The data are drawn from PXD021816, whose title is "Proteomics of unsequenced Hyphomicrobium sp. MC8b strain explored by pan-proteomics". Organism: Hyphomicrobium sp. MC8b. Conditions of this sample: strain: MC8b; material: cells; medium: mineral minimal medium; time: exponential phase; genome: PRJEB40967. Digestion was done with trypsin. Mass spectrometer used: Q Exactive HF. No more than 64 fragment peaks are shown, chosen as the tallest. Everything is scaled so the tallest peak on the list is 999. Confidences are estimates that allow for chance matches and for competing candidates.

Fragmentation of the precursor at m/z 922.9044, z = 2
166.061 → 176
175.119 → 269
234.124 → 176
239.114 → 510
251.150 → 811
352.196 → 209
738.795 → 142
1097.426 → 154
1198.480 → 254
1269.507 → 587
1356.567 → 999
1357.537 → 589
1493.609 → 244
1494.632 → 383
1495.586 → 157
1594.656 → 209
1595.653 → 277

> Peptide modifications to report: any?
Yes, carbamidomethylation on C9 and carbamidomethylation on C13.

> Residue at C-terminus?
Arginine, i.e. R.

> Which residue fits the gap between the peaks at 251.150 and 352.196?
Subtraction gives 101.046, which matches the residue mass of threonine (T) (101.048).

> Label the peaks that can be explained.
1356.567 [y11], 251.150 [b2], 1269.507 [y10], 239.114 [internal HT], 1595.653 [y13 M+1], 175.119 [y1], 1198.480 [y9], 1493.609 [y12], 352.196 [b3], 1594.656 [y13], 1097.426 [y8], 738.795 [y12-NH3^2]

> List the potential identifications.
#1 IHTHSATMC(+57.02)WVAC(+57.02)DR - firm

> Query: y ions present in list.
y1, y8, y9, y10, y11, y12 and y13.